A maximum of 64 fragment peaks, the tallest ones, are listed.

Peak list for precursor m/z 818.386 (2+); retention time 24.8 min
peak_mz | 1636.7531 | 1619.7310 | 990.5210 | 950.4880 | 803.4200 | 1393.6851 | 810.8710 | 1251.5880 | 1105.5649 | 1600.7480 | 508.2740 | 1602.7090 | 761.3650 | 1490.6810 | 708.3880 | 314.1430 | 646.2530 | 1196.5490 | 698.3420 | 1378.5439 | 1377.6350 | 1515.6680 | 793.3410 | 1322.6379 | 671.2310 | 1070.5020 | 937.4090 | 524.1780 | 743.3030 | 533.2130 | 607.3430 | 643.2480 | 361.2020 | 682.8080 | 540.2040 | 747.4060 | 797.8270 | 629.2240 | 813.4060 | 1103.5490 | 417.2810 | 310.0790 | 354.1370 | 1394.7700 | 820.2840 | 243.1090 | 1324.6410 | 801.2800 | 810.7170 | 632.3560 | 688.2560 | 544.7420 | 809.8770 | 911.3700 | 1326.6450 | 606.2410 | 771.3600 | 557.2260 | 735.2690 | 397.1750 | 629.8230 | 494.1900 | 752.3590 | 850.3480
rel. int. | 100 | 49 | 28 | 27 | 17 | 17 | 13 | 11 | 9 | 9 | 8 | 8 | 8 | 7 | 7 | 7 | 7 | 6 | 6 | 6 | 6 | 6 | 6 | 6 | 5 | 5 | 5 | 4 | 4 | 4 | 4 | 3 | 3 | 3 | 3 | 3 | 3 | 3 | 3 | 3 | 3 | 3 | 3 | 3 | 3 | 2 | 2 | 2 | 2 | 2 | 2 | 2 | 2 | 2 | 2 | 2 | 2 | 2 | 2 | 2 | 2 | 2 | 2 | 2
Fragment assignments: [(243.1090, "b2"), (314.1430, "b3"), (361.2020, "y3"), (508.2740, "y4"), (607.3430, "y5"), (629.2240, "b6-NH3"), (646.2530, "b6"), (708.3880, "y6"), (743.3030, "b7"), (752.3590, "y14-H2O 2+"), (761.3650, "y14 2+"), (809.8770, "parent-NH3 2+"), (911.3700, "b9-NH3"), (990.5210, "y9"), (1251.5880, "y11"), (1322.6379, "y12"), (1393.6851, "y13")]
Best match: NQAAM(ox)NPANTVFDVK
Chance of being right: 99%
Formula: C69H110N20O24S; Theoretical neutral mass: 1634.7723 Da; Cleavages seen: 10 of 14; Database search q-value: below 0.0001; Protein's organism: Periconia digitata; Precursor neutral mass: 1634.757 Da

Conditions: Material from Periconia digitata was analysed. Conditions of this sample: strain: Y3 (CNCM I-4278); material: mycelium. Protease for the digest: trypsin. The data come from timsTOF Pro.